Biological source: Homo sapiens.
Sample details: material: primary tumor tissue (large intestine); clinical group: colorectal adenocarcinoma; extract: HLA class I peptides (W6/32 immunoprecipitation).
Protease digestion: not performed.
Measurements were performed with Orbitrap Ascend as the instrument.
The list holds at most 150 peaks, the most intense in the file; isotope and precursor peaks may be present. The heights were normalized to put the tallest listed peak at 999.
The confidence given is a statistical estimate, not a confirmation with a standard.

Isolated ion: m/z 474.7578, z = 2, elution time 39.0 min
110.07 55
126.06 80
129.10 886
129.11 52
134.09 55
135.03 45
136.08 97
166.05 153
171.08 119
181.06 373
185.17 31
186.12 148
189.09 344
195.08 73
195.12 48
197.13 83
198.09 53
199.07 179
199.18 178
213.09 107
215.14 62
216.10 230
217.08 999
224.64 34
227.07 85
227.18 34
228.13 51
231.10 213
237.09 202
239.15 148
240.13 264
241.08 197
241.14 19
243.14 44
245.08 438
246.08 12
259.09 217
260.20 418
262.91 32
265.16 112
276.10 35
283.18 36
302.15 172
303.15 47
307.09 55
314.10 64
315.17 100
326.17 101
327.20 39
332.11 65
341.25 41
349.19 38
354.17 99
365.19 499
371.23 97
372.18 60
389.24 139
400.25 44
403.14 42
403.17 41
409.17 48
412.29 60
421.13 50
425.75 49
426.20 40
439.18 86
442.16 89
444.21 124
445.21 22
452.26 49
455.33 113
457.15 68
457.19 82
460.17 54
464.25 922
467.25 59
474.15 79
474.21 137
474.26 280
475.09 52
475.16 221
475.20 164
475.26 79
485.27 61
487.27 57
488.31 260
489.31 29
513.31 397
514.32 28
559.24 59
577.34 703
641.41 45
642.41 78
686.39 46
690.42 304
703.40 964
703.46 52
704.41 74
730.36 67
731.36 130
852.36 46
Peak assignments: 166.05 (y(1)) | 237.09 (y(2)) | 365.19 (y(3)) | 464.25 (y(4)) | 577.34 (y(5)) | 690.42 (y(6)) | 259.09 (b(2)) | 372.18 (b(3)) | 485.27 (b(4)) | 400.25 (y(4)-64) | 241.08 (b(2)-18) | 354.17 (b(3)-18) | 467.25 (b(4)-18) | 231.10 (a(2)) | 341.25 (internal IVK) | 412.29 (internal IVKA)
Peptide call: EEIIVKAM[Oxidation] (99%)
Calculated mass: 947.4998 Da
Precursor error: +1.3 ppm
Explained intensity: 25%
Bonds covered: 6 of 7
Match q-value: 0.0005
Protein: Vacuolar fusion protein CCZ1 homolog (CCZ1, P86791)
Position in protein: 427-434
Observed mass: 947.501 Da